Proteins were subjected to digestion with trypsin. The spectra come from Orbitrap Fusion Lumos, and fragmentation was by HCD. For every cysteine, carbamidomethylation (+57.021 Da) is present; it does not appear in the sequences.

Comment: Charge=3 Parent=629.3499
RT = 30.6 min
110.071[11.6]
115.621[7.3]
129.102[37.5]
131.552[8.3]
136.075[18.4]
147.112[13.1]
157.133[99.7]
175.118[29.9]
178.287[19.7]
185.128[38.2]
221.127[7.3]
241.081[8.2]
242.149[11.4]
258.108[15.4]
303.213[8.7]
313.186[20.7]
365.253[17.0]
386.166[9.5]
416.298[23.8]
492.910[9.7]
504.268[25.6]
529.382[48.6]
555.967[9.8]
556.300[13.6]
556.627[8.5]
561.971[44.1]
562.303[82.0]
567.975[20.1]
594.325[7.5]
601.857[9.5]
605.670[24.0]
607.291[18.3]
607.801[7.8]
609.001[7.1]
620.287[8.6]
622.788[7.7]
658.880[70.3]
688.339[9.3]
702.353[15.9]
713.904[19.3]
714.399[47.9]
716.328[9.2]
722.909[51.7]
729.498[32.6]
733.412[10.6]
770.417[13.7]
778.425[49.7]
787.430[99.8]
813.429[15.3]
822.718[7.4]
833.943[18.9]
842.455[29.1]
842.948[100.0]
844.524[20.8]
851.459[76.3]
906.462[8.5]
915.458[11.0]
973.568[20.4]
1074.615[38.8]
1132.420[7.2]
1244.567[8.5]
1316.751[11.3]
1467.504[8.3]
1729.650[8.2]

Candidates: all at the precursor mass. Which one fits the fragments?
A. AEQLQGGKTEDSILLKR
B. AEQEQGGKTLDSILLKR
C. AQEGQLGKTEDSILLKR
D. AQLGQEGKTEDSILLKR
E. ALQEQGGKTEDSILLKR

E

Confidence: high, 99%
Matched peaks:
842.948 → y(15)-NH3++
787.430 → y(14)++
157.133 → a(2)
851.459 → y(15)++
658.880 → y(12)++
722.909 → y(13)++
778.425 → y(14)-H2O++
529.382 → y(4)
714.399 → y(13)-NH3++
1074.615 → y(9)
185.128 → b(2)
729.498 → y(6)
175.118 → y(1)
842.455 → y(15)-H2O++
605.670 → y(16)+++
416.298 → y(3)
844.524 → y(7)
313.186 → b(3)
973.568 → y(8)
567.975 → y(15)+++
713.904 → y(13)-H2O++
365.253 → y(6)++
258.108 → internal QE
242.149 → internal LQ
1316.751 → y(12)
386.166 → internal QEQ
601.857 → y(10)++
303.213 → y(2)
1244.567 → b(12)
622.788 → b(12)++